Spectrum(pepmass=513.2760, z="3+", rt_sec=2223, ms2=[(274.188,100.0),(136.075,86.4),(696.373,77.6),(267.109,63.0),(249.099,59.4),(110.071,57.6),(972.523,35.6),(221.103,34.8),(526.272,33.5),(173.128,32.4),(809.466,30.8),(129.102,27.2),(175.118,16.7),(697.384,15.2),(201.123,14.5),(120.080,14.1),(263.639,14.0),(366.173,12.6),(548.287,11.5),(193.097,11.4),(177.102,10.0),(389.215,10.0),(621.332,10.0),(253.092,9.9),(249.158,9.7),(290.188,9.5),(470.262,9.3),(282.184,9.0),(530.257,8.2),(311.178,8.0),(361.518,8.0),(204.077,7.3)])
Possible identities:
* EHVTVYLGLHDVR - firm
Precursor error: +0.8 ppm | Explained intensity: 80% | Observed mass: 1536.806 Da | Order taken from the database: T4-V5, G8-L9
Fragment assignments: imm. H at 110.071, imm. Y at 136.075, internal VT-CO at 173.128, y1 at 175.118, internal VT at 201.123, b2-H2O at 249.099, internal HD at 253.092, y4 2+ at 263.639, b2 at 267.109, y2 at 274.188, y5-H2O 2+ at 311.178, b3 at 366.173, y3 at 389.215, y12 3+ at 470.262, y4 at 526.272, b5-H2O at 548.287, y6 at 696.373, y7 at 809.466, y8 at 972.523

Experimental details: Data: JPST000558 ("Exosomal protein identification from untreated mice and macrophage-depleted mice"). The biological source of the sample is Mus musculus. Sample details: material: plasma-derived exosomes; treatment: untreated. Protease used: trypsin. What were the spectra measured on? Q Exactive.